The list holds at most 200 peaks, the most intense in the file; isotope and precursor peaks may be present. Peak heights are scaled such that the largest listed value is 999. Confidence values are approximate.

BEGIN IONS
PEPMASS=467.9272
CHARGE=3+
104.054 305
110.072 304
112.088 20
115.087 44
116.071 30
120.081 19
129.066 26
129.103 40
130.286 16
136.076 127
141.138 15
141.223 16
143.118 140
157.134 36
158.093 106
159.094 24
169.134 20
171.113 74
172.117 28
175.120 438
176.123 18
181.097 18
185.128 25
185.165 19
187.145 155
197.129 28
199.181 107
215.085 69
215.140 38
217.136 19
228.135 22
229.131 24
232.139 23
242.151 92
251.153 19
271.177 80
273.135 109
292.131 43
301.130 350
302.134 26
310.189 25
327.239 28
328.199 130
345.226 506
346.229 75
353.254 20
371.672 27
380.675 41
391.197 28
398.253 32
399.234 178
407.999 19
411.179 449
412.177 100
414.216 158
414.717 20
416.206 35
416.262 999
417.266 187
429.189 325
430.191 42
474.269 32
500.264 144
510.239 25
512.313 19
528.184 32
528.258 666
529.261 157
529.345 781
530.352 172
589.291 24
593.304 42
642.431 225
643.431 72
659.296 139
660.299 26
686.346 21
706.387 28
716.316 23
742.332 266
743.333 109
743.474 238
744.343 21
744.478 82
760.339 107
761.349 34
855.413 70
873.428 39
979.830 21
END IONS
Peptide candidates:
1. HYQVMTLIAGIR | 99%
Modified residues: none | Precursor error: -0.0 ppm | Share of listed intensity explained: 88% | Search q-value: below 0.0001 | Protein match: Probable endonuclease LCL3 (NCU02134, Q7SE42) | Location: 190-201 | Neutral mass: 1400.760 Da | Order not fixed by the main ion series: H1-Y2, G10-I11
Explained peaks:
175.120 y1
345.226 y3
416.262 y4
529.345 y5
642.431 y6
743.474 y7
301.130 b2
429.189 b3
528.258 b4
659.296 b5
760.339 b6
380.675 b6++
873.428 b7
158.093 y1-NH3
271.177 y2-NH3
328.199 y3-NH3
398.253 y4-H2O
399.234 y4-NH3
512.313 y5-NH3
411.179 b3-H2O
510.239 b4-H2O
742.332 b6-H2O
371.672 b6-H2O++
855.413 b7-H2O
273.135 a2
500.264 a4
129.066 internal AG
143.118 internal GI-CO
157.134 internal IA-CO
171.113 internal GI
185.128 internal IA
187.145 internal TL-CO
197.129 internal TL-H2O
215.140 internal TL
228.135 internal QV
242.151 internal IAG
292.131 internal YQ
391.197 internal YQV
104.054 immonium M
110.072 immonium H
112.088 immonium R-NH3
136.076 immonium Y
176.123 y1 iso1
302.134 b2 iso1
346.229 y3 iso1
417.266 y4 iso1
430.191 b3 iso1
529.261 b4 iso1
530.352 y5 iso1
643.431 y6 iso1
660.299 b5 iso1
743.333 b6-H2O iso1
744.343 b6-H2O iso2
744.478 y7 iso1
761.349 b6 iso1

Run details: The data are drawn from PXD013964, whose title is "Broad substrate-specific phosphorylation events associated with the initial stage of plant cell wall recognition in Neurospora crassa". The sample analysed here came from Neurospora crassa. Experimental condition: strain: FGSC 2489; genotype: wild type; medium: Vogel's salts, pre-grown on 2% sucrose; treatment: D-xylose; dose: 2 mM; time: 2 minute. Enzymatic digestion was performed using trypsin. Spectra from Q Exactive.